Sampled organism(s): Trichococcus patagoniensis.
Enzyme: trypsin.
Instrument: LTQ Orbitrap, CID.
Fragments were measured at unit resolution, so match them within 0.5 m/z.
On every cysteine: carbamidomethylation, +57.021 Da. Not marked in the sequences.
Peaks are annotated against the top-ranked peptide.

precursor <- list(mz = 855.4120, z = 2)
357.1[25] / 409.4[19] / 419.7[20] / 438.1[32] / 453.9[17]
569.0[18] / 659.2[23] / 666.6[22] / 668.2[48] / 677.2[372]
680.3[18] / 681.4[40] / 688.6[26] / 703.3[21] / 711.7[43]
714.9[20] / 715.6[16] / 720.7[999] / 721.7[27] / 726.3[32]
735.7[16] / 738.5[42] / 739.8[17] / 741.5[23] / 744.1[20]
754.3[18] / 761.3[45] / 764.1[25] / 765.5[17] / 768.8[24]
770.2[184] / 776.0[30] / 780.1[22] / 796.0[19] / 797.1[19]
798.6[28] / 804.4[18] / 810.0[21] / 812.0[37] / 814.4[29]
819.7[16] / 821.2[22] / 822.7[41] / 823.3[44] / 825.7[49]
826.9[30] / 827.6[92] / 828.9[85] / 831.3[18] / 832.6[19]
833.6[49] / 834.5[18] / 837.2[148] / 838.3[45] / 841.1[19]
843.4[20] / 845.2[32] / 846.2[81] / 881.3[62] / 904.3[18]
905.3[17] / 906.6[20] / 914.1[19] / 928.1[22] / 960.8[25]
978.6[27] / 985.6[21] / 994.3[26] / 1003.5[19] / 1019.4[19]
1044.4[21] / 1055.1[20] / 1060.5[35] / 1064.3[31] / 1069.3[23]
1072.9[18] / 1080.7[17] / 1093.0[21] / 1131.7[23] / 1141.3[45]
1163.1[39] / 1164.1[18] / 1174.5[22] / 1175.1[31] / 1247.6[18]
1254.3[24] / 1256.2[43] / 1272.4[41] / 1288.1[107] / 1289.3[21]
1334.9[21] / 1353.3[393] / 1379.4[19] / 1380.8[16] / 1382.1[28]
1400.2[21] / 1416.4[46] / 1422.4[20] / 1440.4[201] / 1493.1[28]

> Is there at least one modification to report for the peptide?
Yes. To be listed: dioxidation on M7 and oxidation on M14.

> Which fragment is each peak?
  764.1 y6
  1141.3 y9 +M[+31.9898]LT
  1353.3 y11 +PD
  677.2 y11++
  1440.4 y12 +S
  720.7 y12++
  770.2 y13++ +V
  357.1 b4
  845.2 b8
  1416.4 b13
  1422.4 y12-H2O
  928.1 b9-H2O
  846.2 precursor-H2O++

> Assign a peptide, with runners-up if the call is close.
GLVSPDM[+31.9898]LTNDIQM[+15.9949]K (prob. 90%)

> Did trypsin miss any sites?
None were missed.

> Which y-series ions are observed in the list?
y6, y9, y11, y12 and y13.

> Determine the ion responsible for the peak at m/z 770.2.
Identity of m/z 770.2: y13++ - the last 13 residues (VSPDMLTNDIQMK), charge 2+.

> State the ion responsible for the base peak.
That's y12++ at m/z 720.7, in other words the last 12 residues (SPDMLTNDIQMK), charge 2+.